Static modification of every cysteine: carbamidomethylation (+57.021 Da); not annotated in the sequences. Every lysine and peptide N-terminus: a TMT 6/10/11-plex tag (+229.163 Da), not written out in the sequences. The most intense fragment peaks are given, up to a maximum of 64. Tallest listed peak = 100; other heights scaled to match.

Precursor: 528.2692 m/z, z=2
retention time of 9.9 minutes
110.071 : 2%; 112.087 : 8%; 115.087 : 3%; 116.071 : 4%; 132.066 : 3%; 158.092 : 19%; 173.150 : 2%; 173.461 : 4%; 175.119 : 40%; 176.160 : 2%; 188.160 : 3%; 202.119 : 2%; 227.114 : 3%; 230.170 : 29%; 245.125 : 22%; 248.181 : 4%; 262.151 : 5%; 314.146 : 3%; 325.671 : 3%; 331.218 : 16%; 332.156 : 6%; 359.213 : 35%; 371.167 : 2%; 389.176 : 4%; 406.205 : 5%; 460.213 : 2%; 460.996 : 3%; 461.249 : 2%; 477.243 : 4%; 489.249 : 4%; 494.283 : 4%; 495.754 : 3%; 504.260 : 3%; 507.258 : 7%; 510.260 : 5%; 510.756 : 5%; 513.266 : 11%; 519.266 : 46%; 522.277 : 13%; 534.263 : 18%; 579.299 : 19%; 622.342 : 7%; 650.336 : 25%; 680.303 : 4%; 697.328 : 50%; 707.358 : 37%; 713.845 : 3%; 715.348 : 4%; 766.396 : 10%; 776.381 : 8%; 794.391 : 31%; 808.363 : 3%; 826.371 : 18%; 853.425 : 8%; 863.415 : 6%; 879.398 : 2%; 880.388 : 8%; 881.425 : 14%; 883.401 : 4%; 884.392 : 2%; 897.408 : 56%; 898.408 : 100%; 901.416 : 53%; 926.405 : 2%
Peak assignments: {"Imm-R-NH3": 112.087, "y1-NH3": 158.092, "y1": 175.119, "intact tag": 230.170, "y2-NH3": 245.125, "y2": 262.151, "a1": 331.218, "y3-NH3": 332.156, "b1": 359.213, "y4-NH3": 389.176, "y4": 406.205, "y5-NH3": 460.213, "y5": 477.243, "a2": 494.283, "precursor-H2O++": 519.266, "b2": 522.277, "y6": 534.263, "b3": 579.299, "a4": 622.342, "b4": 650.336, "y7-NH3": 680.303, "y7": 697.328, "b5": 707.358, "a6": 766.396, "b6-H2O": 776.381, "b6": 794.391, "a7": 853.425, "b7-H2O": 863.415, "b7": 881.425}
Rank 1: EYGAGSSR [99%]
Chemical formula: C41[13C]4H71N12[15N]O16 | Mass error: -0.7 ppm | Explained intensity: 60% | Bonds covered: 7 of 7 | From protein: Cytoplasmic aconitate hydratase (ACO1, P21399) | Neutral mass: 1054.524 Da

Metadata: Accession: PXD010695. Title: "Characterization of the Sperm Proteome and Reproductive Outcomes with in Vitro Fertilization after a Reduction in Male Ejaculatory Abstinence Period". The sample derives from Homo sapiens. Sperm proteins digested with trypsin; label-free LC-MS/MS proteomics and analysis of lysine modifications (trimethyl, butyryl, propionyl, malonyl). The sample was digested using trypsin. Instrument: Orbitrap Fusion, HCD.